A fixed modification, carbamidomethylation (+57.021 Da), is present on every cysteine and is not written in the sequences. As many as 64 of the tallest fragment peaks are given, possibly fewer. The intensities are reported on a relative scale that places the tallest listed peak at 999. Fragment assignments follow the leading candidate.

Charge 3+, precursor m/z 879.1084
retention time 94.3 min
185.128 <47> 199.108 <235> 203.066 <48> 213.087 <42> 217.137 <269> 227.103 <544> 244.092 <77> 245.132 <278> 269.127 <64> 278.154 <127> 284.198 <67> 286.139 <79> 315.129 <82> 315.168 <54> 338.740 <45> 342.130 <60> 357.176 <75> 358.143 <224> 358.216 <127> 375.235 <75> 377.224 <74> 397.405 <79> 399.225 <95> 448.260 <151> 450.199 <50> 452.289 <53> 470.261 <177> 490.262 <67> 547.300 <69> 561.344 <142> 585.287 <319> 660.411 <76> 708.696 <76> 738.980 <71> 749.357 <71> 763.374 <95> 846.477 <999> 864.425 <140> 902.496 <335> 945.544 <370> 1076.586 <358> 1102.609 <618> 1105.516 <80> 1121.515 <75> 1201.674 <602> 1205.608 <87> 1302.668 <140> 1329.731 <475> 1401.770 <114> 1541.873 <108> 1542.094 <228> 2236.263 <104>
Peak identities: 217.137 a2 | 245.132 b2 | 278.154 y2 | 284.198 int VLA | 286.139 int PTS | 342.130 int DEP | 357.176 int PTSA | 358.143 int PEM | 358.216 b3 | 377.224 y3 | 399.225 int GEVL | 448.260 y4 | 470.261 int PTSAL | 561.344 y5 | 585.287 int PTSALD | 660.411 y6 | 749.357 b6 | 846.477 y8 | 945.544 y9 | 1076.586 y10 | 1105.516 b10 | 1302.668 y12
Assignment: MLLFDEPTSALDPEMVGEVLAVMK, 0.99
Formula: C117H191N25O37S3
Monoisotopic mass: 2634.2995 Da
Mass error: +1.5 ppm
Explained intensity: 48%
Cleavages seen: 13 of 23
Precursor neutral mass: 2634.303 Da
Stretches of unproven order: M1-L2, F4-E6, P7-A10, L11-D12, P13-E14, G17-E18, M23-K24

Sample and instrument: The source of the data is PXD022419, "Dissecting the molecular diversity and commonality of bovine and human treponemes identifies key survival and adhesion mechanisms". The sample: organism: Treponema phagedenis; material: cell pellet. The digesting enzyme was trypsin. Analysis was carried out on Q Exactive.